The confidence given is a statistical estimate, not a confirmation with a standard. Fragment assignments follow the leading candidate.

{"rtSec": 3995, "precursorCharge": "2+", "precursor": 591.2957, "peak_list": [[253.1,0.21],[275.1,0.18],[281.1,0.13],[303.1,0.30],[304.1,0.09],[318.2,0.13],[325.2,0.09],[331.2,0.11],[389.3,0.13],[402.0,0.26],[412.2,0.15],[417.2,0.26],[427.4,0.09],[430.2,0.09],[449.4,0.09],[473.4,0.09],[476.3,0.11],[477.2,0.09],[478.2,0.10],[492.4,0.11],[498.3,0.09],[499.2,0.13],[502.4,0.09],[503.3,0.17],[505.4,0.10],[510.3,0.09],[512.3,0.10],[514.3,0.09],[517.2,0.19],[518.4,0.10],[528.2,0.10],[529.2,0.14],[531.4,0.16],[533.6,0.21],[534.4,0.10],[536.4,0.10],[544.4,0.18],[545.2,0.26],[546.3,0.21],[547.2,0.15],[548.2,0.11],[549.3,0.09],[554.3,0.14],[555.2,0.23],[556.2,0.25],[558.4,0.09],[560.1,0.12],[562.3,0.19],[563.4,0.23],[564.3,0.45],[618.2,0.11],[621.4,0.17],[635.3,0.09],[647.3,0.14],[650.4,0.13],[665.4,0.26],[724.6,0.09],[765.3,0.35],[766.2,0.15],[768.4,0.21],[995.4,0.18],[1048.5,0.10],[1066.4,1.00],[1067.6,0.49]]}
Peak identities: {"y4": 430.2, "y5": 517.2, "y6": 618.2, "y7": 765.3, "b3": 318.2, "b4": 417.2, "b5": 564.3, "b6": 665.4, "b9": 995.4, "b10": 1066.4, "y4-H2O": 412.2, "y5-H2O": 499.2, "b6-H2O": 647.3, "b10-H2O": 1048.5, "a4": 389.3, "y7 iso1": 766.2, "b10 iso1": 1067.6}
Plausible peptides: {"FGLVFTSQDAP": "99%"}
Modified residues: none
Elemental formula: C55H80N12O17
Calculated mass: 1180.5764 Da
Bonds covered: 7 of 10
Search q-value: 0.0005
Protein match: Uncharacterized protein (TCDM_02181, V5BWK1)
Protein positions: 266-276
Residues whose order the peaks leave open: F1-L3, Q8-D9

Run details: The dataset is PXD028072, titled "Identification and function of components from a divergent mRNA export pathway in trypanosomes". Organism of origin: Trypanosoma cruzi Dm28c. Affinity-purified proteins were run into 4–12% NuPAGE gel, silver-stained, excised and digested in-gel with trypsin; peptides were analysed by nano LC-MS/MS on C18 with an Orbitrap (data-dependent CID). Cleavage enzyme: trypsin. Run on LTQ Orbitrap XL ETD. The fragment scans are low resolution (about ±0.5 m/z).